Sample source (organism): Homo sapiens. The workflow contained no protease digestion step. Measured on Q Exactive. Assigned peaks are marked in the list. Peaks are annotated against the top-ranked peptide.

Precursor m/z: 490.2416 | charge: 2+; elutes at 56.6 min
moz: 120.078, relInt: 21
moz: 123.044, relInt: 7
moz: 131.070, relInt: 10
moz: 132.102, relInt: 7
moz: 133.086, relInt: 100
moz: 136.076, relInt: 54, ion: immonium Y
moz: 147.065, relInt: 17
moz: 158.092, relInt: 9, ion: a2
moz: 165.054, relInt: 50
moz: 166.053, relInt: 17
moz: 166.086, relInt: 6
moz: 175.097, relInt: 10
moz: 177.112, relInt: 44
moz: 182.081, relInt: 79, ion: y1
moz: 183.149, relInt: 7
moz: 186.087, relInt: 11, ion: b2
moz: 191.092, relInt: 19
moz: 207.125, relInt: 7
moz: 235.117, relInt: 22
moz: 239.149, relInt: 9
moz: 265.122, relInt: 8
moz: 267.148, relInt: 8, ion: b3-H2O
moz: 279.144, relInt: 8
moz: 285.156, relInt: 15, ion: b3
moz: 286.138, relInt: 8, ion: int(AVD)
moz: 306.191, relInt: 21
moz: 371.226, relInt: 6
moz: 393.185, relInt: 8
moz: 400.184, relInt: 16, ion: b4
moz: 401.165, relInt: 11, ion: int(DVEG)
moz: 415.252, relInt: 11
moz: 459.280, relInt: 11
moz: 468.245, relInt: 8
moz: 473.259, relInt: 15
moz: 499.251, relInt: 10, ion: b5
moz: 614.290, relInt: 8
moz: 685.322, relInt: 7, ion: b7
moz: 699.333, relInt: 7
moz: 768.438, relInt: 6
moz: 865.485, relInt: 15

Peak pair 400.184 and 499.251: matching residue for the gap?
The residue mass of valine (V) is 99.068, which matches the gap of 99.067.

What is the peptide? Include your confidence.
NAVDVEGLY, 0.99